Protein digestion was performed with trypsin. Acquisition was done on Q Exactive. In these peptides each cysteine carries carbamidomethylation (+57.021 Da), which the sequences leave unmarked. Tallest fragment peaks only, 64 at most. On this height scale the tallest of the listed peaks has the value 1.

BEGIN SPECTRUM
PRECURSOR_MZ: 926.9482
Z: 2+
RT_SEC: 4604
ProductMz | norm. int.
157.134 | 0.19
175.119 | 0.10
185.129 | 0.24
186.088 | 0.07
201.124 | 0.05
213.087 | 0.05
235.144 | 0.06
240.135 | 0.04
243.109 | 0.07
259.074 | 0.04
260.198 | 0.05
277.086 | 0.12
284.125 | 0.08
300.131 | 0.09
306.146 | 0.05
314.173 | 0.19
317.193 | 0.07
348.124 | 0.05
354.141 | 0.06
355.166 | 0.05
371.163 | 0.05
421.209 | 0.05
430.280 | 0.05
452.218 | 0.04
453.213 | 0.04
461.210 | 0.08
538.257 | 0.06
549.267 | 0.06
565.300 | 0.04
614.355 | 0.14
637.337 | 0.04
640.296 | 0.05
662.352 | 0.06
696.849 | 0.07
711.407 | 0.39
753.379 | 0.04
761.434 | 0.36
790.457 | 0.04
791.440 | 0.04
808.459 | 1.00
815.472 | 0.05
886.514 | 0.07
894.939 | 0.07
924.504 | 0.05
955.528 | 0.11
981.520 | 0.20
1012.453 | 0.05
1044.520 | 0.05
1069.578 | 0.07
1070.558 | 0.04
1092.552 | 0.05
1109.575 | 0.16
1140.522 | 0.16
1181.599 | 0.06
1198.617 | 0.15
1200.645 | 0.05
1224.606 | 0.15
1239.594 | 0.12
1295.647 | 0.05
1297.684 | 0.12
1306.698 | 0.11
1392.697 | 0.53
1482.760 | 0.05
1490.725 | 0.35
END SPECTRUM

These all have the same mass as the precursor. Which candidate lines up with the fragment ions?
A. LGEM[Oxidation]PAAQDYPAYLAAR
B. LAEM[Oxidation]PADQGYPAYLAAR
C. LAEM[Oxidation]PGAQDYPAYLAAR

Pick B, LAEM[Oxidation]PADQGYPAYLAAR. Count the b and y ions that match: 5 for A, 14 for B and 11 for C.

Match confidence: high, 90%
Peak labels: y13 = 1392.697 | y7 = 761.434 | b2 = 185.129 | y9 = 981.520 | b3 = 314.173 | a2 = 157.134 | y10 = 1109.575 | y11 = 1224.606 | y1 = 175.119 | b4 = 461.210 | int PAD = 284.125 | y3 = 317.193 | y13²⁺ = 696.849 | y8 = 924.504 | y12 = 1295.647 | y4 = 430.280 | int AEM[Oxidation] = 348.124 | y10-NH3 = 1092.552 | b6-CH4SO = 565.300